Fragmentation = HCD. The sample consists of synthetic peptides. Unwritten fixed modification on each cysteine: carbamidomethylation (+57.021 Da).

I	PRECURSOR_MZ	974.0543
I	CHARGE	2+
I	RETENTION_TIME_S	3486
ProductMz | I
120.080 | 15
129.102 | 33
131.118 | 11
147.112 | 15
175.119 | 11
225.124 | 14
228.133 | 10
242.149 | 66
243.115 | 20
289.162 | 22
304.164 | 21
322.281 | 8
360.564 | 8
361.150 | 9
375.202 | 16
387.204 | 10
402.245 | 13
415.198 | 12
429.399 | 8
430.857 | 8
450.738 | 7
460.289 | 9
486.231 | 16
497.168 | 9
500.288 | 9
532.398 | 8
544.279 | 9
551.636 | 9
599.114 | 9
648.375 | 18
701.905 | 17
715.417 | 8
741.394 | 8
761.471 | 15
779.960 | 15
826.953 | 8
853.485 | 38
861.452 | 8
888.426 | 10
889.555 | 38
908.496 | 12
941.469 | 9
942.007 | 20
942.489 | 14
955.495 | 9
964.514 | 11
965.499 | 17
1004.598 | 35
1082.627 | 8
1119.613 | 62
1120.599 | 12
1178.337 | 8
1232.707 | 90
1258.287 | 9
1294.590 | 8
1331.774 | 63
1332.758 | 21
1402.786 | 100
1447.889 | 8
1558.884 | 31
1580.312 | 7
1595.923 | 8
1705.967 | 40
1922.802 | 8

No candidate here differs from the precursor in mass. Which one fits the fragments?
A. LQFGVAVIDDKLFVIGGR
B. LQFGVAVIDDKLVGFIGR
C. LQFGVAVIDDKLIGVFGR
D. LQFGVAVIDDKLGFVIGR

LQFGVAVIDDKLFVIGGR (A). Matched b and y ions per candidate: 18 for A, 16 for B, 16 for C and 16 for D.

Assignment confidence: confident
Ions assigned:
mz,ion
175.119,y(1)
289.162,y(3)
402.245,y(4)
648.375,y(6)
761.471,y(7)
889.555,y(8)
1004.598,y(9)
1119.613,y(10)
1232.707,y(11)
1331.774,y(12)
1402.786,y(13)
701.905,y(13) 2+
1558.884,y(15)
779.960,y(15) 2+
1705.967,y(16)
853.485,y(16) 2+
242.149,b(2)
715.417,b(7)
908.496,y(17)-H2O 2+
225.124,b(2)-NH3
228.133,GVA internal
304.164,FGV internal
375.202,FGVA internal
120.080,imm F